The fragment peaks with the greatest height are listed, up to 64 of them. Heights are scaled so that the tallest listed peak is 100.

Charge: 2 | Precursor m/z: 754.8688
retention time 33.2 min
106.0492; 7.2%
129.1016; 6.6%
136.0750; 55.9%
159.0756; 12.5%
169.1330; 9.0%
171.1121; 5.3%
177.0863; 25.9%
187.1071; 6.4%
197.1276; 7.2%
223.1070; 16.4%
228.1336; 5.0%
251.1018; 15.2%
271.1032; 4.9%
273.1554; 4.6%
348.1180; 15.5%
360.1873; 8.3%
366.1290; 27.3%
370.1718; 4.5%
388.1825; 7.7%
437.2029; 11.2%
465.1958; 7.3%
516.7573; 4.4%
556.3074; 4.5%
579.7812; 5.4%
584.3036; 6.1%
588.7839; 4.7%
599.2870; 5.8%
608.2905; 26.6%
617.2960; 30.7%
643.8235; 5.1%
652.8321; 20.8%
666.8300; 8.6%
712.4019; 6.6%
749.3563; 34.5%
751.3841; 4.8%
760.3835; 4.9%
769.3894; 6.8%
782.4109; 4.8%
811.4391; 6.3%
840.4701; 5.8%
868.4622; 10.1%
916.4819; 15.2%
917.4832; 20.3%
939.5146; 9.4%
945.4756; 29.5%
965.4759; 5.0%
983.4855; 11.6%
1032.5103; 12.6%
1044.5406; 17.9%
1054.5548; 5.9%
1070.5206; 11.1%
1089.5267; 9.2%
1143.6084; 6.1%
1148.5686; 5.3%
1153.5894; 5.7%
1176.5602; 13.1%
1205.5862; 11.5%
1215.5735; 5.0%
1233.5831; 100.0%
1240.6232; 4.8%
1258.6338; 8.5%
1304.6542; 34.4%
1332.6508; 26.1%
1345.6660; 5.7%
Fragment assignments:
106.0492: y1
136.0750: Y immonium
159.0756: y2-H2O
169.1330: int. PV-CO
171.1121: int. VA
177.0863: y2
187.1071: int. VS
197.1276: int. PV
223.1070: a2
228.1336: int. VQ
251.1018: b2
348.1180: b3-H2O
366.1290: b3
437.2029: a4
465.1958: b4
516.7573: b9++
579.7812: b11-H2O++
588.7839: b11++
608.2905: b12-H2O++
617.2960: b12++
666.8300: b13++
749.3563: b6
760.3835: y9
916.4819: y10
917.4832: a8
945.4756: b8
1032.5103: b9
1044.5406: y11
1089.5267: b10
1143.6084: y12
1148.5686: a11
1176.5602: b11
1205.5862: a12
1215.5735: b12-H2O
1233.5831: b12
1240.6232: y13-H2O
1258.6338: y13
1304.6542: a13
1332.6508: b13
1345.6660: y14
Interpretation: YSDVQRPVSGSGVAS
Confidence: 0.99
Other possibilities: none in contention
Mass error: -2.4 ppm | Observed mass: 1507.723 Da | Specificity: one end was not made by the enzyme | Residues the ladder does not order: P7-V8

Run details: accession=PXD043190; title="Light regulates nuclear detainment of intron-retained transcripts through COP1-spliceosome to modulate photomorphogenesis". Species sampled: Arabidopsis thaliana. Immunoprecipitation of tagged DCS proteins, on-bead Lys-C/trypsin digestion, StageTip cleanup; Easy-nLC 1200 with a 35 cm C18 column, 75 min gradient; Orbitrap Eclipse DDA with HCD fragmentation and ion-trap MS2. The sample: genotype: DCS3 overexpression (HA tag); treatment: immunoprecipitation bait DCS3 (HA tag). Protein cleavage by trypsin. How were the ions fragmented? By HCD.